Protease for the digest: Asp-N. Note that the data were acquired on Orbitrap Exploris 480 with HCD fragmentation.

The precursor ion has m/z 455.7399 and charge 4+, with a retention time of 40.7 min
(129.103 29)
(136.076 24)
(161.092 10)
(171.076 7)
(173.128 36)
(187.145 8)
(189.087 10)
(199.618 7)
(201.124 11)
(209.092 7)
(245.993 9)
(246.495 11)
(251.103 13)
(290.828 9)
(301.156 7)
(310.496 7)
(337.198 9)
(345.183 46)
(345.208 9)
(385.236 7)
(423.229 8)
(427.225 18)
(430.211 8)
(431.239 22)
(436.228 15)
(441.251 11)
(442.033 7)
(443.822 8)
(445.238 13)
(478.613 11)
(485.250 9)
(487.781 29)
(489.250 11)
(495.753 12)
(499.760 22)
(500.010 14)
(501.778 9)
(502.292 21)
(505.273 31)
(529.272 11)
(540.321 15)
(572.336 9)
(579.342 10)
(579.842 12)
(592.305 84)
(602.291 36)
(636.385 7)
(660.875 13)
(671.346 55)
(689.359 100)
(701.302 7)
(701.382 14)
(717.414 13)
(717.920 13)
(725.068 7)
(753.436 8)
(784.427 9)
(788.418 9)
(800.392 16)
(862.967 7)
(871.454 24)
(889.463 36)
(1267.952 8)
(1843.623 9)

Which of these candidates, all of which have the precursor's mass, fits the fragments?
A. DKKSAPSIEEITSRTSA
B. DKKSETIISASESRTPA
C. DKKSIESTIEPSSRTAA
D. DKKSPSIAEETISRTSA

Select C (DKKSIESTIEPSSRTAA). Per candidate, the matched b and y ions number 0 for A, 3 for B, 11 for C and 0 for D.

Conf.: 0.99
What each peak is:
689.359,y7
592.305,y6
671.346,y7-H2O
345.183,y7++
173.128,int. SI-CO
889.463,b8
505.273,y5
871.454,b8-H2O
800.392,y8-H2O
436.228,b8-H2O++
701.382,b6
445.238,b8++
441.251,b4-H2O
201.124,int. SI
529.272,int. PSSRT
189.087,int. ST
161.092,y2
501.778,b9++
788.418,b7
572.336,b5
171.076,int. ST-H2O